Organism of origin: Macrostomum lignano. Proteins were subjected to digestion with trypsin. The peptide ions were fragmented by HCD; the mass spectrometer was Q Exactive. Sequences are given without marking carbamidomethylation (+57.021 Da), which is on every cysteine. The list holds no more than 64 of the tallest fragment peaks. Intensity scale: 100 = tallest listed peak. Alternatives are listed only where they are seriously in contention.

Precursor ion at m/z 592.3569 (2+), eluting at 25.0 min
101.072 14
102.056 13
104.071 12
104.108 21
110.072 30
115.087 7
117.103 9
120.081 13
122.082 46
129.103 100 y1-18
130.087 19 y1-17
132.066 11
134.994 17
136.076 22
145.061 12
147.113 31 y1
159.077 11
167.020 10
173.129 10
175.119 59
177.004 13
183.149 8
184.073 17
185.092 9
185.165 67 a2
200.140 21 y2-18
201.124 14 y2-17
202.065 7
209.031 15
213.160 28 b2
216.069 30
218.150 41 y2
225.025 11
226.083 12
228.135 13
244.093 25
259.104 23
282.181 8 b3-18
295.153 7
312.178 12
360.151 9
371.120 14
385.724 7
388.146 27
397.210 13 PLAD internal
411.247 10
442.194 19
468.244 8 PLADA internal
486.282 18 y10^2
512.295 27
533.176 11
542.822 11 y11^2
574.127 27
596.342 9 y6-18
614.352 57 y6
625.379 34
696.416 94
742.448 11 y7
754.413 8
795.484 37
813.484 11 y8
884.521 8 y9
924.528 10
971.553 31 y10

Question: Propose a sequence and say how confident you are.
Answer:
1. VLSAAKPLADAK (99%)

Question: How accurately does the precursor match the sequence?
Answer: That is an error of +1.7 ppm, since the calculated m/z is 592.3559.

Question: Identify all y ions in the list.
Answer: y1, y2, y6, y7, y8, y9, y10 and y11.

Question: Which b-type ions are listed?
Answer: b2.